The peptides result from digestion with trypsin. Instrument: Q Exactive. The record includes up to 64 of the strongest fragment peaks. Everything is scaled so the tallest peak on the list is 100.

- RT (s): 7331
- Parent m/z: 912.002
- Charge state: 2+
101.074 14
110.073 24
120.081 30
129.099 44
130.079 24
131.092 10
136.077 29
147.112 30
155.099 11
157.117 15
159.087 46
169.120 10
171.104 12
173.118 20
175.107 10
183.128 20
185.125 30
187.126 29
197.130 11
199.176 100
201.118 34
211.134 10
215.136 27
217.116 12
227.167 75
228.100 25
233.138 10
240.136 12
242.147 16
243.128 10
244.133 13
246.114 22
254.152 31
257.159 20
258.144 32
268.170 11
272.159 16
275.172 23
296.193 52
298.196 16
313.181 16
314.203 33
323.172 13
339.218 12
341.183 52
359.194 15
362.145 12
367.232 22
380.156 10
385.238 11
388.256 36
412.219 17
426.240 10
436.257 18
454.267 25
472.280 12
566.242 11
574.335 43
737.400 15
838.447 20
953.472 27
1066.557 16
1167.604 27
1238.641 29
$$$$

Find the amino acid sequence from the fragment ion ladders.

From precursor m/z 912.002 and charge 2+, the neutral mass comes to 1821.989 Da.

y ions in order from the C-terminus, measured from water plus a proton (19.018):
y1 147.112: +128.094 = K
y2 275.172: +128.060 = Q
y3 388.256: +113.084 = L/I
y4 574.335: +186.079 = W
y5 737.400: +163.065 = Y
y6 838.447: +101.047 = T
y7 953.472: +115.025 = D
y8 1066.557: +113.085 = L/I
y9 1167.604: +101.047 = T
y10 1238.641: +71.037 = A
From the final y ion to the full peptide (MH+): 584.36 = residues not identified by this step

Beginning at a proton (1.007), read the b ions from the N-terminus:
b ion 314.203: +313.196 = residues not identified by this step
b ion 472.280: +158.077 = a mass that would fit A + S, or G + T

From b 472.280, y 1238.641 and the neutral mass: 113.08 = L/I

These singly charged ions give only part of the sequence: <gap 313.196><gap 158.077>LATLDTYWLQK. Each L may be isoleucine.

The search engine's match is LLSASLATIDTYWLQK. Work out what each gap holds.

- LLS: calculated 313.200, observed 313.196
- AS: calculated 158.069, observed 158.077
Total: 1821.988 Da calculated, 1821.989 Da from the precursor.

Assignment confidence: 0.99
Ions assigned:
y1	147.112
y2	275.172
y3	388.256
y4	574.335
y5	737.400
y6	838.447
y7	953.472
y8	1066.557
y9	1167.604
y10	1238.641
b3	314.203
b5	472.280
y2-18	257.159
y2-17	258.144
b3-18	296.193
b4-18	367.232
b5-18	454.267
internal LSA-18	254.152
internal LSA	272.159
internal LSAS	359.194
Y immonium	136.077